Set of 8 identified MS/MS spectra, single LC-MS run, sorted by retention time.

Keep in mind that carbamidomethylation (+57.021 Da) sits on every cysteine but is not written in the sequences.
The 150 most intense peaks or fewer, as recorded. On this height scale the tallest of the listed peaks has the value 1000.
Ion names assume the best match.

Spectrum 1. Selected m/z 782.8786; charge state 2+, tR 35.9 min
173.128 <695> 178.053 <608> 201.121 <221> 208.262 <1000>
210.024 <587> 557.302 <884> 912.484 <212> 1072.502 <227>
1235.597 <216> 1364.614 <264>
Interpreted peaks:
557.302: y5
912.484: y8
1072.502: y9
1235.597: y10
1364.614: y11
201.121: b2
173.128: a2
What it could be: {"TVEYCNQLPVGER": 0.90}
Monoisotopic mass: 1563.7351 Da | Share of listed intensity explained: 55% | Bonds covered: 5 of 12 | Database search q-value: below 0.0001 | Species: Amycolatopsis mediterranei | Observed mass: 1563.743 Da

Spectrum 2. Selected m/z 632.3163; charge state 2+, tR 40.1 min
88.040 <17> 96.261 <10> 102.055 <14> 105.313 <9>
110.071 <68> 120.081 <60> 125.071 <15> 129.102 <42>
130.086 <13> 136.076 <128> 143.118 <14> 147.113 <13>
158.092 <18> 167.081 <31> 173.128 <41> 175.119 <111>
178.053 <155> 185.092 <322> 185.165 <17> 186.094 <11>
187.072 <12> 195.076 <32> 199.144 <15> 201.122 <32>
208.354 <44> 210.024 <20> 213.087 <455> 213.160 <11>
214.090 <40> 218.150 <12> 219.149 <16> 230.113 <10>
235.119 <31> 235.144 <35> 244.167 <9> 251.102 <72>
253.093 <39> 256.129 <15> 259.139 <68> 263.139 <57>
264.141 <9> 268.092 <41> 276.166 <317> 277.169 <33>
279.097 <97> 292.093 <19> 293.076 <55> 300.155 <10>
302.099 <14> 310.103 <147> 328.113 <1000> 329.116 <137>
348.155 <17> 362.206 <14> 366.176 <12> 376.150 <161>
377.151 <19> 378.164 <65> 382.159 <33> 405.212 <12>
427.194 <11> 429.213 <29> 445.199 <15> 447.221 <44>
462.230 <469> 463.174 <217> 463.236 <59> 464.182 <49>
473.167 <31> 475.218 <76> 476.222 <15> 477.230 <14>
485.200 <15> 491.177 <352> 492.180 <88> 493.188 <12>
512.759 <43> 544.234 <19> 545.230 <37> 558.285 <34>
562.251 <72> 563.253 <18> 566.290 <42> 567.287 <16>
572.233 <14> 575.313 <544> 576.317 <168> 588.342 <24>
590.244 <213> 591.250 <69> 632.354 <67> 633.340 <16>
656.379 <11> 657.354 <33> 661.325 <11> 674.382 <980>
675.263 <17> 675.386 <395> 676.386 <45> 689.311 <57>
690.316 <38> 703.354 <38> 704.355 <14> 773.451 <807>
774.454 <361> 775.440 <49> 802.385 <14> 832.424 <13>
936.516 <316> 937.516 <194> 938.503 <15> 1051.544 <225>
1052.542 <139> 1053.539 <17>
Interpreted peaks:
175.119: y1
276.166: y2
405.212: y3
462.230: y4
575.313: y5
674.382: y6
773.451: y7
936.516: y8
1051.544: y9
213.087: b2
328.113: b3
491.177: b4
590.244: b5
689.311: b6
158.092: y1-NH3
259.139: y2-NH3
445.199: y4-NH3
558.285: y5-NH3
657.354: y6-NH3
566.290: y10-NH3++
195.076: b2-H2O
310.103: b3-H2O
473.167: b4-H2O
572.233: b5-H2O
88.040: a1
185.092: a2
562.251: a5
185.165: int VL-CO
187.072: int GE
199.144: int VV
213.160: int VL
235.144: int YV-CO
251.102: int DY-CO
263.139: int YV
279.097: int DY
300.155: int LGE
362.206: int YVV
376.150: int PDY
378.164: int DYV
475.218: int PDYV
477.230: int DYVV
102.055: immonium E
136.076: immonium Y
186.094: a2 iso1
214.090: b2 iso1
264.141: int YV iso1
277.169: y2 iso1
329.116: b3 iso1
377.151: int PDY iso1
463.236: y4 iso1
476.222: int PDYV iso1
492.180: b4 iso1
493.188: b4 iso2
563.253: a5 iso1
576.317: y5 iso1
591.250: b5 iso1
675.386: y6 iso1
676.386: y6 iso2
690.316: b6 iso1
774.454: y7 iso1
937.516: y8 iso1
1052.542: y9 iso1
1053.539: y9 iso2
What it could be: {"DPDYVVLGETR": 0.99}
Monoisotopic mass: 1262.6143 Da | Share of listed intensity explained: 85% | Bonds covered: 9 of 10 | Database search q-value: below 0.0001 | Species: Amycolatopsis mediterranei | Observed mass: 1262.618 Da

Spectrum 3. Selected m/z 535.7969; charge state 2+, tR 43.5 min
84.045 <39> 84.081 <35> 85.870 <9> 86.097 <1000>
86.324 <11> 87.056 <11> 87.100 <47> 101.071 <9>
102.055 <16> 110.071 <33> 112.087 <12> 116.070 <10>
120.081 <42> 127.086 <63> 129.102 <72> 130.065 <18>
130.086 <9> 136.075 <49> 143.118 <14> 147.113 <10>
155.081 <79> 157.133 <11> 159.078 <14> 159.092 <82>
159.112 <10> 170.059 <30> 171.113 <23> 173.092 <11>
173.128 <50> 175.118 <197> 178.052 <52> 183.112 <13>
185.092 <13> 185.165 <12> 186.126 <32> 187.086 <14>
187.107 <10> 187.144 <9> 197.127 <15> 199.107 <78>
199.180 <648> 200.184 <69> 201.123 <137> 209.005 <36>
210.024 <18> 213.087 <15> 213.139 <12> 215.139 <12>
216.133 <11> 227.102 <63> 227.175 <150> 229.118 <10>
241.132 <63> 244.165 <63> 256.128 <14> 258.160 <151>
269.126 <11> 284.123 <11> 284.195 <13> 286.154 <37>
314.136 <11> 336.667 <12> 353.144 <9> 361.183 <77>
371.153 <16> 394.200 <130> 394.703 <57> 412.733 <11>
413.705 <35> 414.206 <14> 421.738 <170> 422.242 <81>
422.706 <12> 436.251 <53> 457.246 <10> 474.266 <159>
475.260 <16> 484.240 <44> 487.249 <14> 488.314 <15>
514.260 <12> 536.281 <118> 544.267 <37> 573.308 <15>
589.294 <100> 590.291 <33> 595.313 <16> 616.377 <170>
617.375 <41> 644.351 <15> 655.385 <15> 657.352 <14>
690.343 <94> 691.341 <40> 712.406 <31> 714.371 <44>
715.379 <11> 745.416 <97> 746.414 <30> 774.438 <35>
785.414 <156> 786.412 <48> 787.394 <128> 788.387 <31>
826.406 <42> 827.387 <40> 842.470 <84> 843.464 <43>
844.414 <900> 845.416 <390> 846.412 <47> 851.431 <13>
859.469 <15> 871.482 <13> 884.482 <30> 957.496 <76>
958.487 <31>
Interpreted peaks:
175.118: y1
361.183: y3
474.266: y4
589.294: y5
690.343: y6
787.394: y7
394.200: y7++
844.414: y8
422.706: y8++
957.496: y9
227.175: b2
284.195: b3
336.667: y6-H2O++
826.406: y8-H2O
827.387: y8-NH3
413.705: y8-H2O++
199.180: a2
127.086: int GP-CO
143.118: int IG-CO
155.081: int GP
171.113: int IG
199.107: int PT
201.123: int DL-CO
229.118: int DL
256.128: int GPT
314.136: int PTD
371.153: int GPTD
86.097: immonium L/I
112.087: immonium R-NH3
87.100: immonium L/I iso1
200.184: a2 iso1
394.703: y7++ iso1
414.206: y8-H2O++ iso1
590.291: y5 iso1
691.341: y6 iso1
845.416: y8 iso1
846.412: y8 iso2
What it could be: {"IIGPTDLADR": 0.99}
Monoisotopic mass: 1069.5768 Da | Share of listed intensity explained: 64% | Bonds covered: 8 of 9 | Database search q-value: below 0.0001 | Species: Amycolatopsis mediterranei | Observed mass: 1069.579 Da

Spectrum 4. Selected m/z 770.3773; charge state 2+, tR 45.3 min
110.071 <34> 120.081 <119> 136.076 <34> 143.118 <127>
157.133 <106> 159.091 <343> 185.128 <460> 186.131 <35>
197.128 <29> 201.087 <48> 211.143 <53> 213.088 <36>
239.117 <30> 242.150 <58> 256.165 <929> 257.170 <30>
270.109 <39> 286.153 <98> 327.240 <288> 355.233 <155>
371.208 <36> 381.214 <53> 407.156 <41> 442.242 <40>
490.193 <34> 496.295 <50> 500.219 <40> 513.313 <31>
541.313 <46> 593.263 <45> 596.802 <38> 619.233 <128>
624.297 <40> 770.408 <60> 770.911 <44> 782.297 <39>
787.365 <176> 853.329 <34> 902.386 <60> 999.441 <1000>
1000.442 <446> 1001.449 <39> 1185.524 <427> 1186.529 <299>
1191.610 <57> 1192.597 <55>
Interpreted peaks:
381.214: y3
624.297: y5
787.365: y6
902.386: y7
999.441: y8
500.219: y8++
1185.524: y9
593.263: y9++
185.128: b2
256.165: b3
355.233: b4
541.313: b5
157.133: a2
327.240: a4
213.088: int PD
242.150: int AAV
286.153: int VW
407.156: int YNE
490.193: int PDYN
619.233: int PDYNE
782.297: int PDYNEY
136.076: immonium Y
159.091: immonium W
186.131: b2 iso1
257.170: b3 iso1
1000.442: y8 iso1
1001.449: y8 iso2
1186.529: y9 iso1
What it could be: {"LAAVWPDYNEYAK": 0.99}
Monoisotopic mass: 1538.7405 Da | Share of listed intensity explained: 86% | Bonds covered: 8 of 12 | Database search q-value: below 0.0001 | Species: Amycolatopsis mediterranei | Observed mass: 1538.740 Da

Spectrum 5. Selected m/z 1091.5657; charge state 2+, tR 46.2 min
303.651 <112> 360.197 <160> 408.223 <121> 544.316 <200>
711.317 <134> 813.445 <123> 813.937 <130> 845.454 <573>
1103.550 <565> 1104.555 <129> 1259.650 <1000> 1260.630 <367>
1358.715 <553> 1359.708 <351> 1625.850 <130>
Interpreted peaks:
360.197: y3
544.316: y5
845.454: y8
1103.550: y11
1259.650: y13
1358.715: y14
1625.850: y17
813.445: y17++
711.317: b7
1104.555: y11 iso1
1359.708: y14 iso1
What it could be: {"IEEQGPGIVGVGSNPGFAIGQR": 0.90}
Monoisotopic mass: 2181.1178 Da | Share of listed intensity explained: 84% | Bonds covered: 8 of 21 | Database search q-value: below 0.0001 | Species: Amycolatopsis mediterranei | Observed mass: 2181.117 Da

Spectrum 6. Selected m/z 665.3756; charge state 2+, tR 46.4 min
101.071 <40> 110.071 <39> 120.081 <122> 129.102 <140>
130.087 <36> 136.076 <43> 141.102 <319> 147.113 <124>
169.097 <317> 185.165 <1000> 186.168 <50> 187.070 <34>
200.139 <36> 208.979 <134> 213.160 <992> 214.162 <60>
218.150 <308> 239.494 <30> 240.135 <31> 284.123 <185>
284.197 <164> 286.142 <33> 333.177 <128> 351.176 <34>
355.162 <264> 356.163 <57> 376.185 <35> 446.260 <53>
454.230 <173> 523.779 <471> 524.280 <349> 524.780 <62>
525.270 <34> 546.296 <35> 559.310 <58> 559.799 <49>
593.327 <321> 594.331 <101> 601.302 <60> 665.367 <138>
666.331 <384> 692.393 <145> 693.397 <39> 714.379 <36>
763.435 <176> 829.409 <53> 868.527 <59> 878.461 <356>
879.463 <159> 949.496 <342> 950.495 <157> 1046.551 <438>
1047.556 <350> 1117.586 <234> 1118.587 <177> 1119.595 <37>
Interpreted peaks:
147.113: y1
218.150: y2
333.177: y3
446.260: y4
593.327: y5
692.393: y6
763.435: y7
878.461: y8
949.496: y9
1046.551: y10
523.779: y10++
1117.586: y11
213.160: b2
284.197: b3
129.102: y1-H2O
130.087: y1-NH3
200.139: y2-H2O
185.165: a2
141.102: int AP-CO
169.097: int AP
187.070: int AD
240.135: int APA
284.123: int PAD
355.162: int APAD
376.185: int FLD
454.230: int PADAV
120.081: immonium F
186.168: a2 iso1
214.162: b2 iso1
356.163: int APAD iso1
524.280: y10++ iso1
524.780: y10++ iso2
594.331: y5 iso1
693.397: y6 iso1
879.463: y8 iso1
950.495: y9 iso1
1047.556: y10 iso1
1118.587: y11 iso1
1119.595: y11 iso2
What it could be: {"LVAPADAVFLDAK": 0.99}
Monoisotopic mass: 1328.7340 Da | Share of listed intensity explained: 87% | Bonds covered: 11 of 12 | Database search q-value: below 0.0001 | Species: Amycolatopsis mediterranei | Observed mass: 1328.737 Da

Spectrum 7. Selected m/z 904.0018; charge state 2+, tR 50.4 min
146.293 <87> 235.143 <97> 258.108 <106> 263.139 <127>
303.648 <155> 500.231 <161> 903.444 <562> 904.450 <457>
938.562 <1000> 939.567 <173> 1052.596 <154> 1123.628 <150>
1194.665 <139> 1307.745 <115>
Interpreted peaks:
938.562: y9
1052.596: y10
1123.628: y11
1194.665: y12
1307.745: y13
500.231: b5
939.567: y9 iso1
What it could be: {"ELAGEIAANPPLVVQGTK": 0.90}
Monoisotopic mass: 1805.9887 Da | Share of listed intensity explained: 54% | Bonds covered: 5 of 17 | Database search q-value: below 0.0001 | Species: Amycolatopsis mediterranei | Observed mass: 1805.989 Da

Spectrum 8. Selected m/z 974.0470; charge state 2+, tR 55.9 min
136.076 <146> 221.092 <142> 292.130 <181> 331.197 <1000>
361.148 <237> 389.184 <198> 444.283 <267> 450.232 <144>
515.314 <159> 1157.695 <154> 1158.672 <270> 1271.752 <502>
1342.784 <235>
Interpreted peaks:
331.197: y3
444.283: y4
515.314: y5
1157.695: y11
221.092: b2
292.130: b3
361.148: b4-H2O
136.076: immonium Y
What it could be: {"YGASVQALSDLTLLALPSK": 0.90}
Monoisotopic mass: 1946.0724 Da | Share of listed intensity explained: 63% | Bonds covered: 6 of 18 | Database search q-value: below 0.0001 | Species: Amycolatopsis mediterranei | Observed mass: 1946.079 Da

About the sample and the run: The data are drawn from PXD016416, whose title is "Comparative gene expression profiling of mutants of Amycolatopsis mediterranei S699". The sample is from Amycolatopsis mediterranei S699. Proteome profiling compares wild type Amycolatopsis mediterranei S699 with the mutant DCO#34, which produces 24-desmethylrifamycin B, at 42 h and 96 h of growth to study how rifamycin and its analog are made. A strain that does not produce the analog serves as negative control. The sample: material: cells. The protease used was trypsin. MS used: Q Exactive.